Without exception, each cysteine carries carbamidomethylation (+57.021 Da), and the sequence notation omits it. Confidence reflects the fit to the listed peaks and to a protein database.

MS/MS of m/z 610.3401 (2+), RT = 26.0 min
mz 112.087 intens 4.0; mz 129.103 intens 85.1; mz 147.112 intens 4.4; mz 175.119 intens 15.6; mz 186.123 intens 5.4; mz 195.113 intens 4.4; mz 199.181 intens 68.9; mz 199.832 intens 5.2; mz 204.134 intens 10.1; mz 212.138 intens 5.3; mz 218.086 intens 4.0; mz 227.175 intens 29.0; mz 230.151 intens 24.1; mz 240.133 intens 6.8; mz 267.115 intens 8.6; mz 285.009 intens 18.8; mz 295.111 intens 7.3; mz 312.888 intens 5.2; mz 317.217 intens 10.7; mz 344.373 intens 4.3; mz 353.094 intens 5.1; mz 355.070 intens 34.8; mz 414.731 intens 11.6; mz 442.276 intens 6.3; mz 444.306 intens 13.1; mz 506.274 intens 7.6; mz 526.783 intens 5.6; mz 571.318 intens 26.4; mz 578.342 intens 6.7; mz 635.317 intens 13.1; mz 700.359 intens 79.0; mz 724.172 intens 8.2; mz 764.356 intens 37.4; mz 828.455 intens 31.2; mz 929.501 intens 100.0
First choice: LITKEEAIM(+15.99)R - near certain
PTMs: oxidation on M9
Monoisotopic mass: 1218.6642 Da
Mass error: +1.2 ppm
Bond coverage: 5 of 9
Observed mass: 1218.666 Da
Order not shown by the fragments: T3-K4, A7-M9
Fragment matches:
112.087 immonium R-NH3
175.119 y1
199.181 a2
227.175 b2
442.276 y4-CH4SO
506.274 y4
571.318 y5-CH4SO
578.342 parent-CH4SO^2
635.317 y5
700.359 y6-CH4SO
764.356 y6
828.455 y7-CH4SO
929.501 y8-CH4SO

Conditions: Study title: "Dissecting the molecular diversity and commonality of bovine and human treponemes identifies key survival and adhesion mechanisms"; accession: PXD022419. Sample details: material: cell pellet. The peptides result from digestion with trypsin. Acquisition was done on Q Exactive.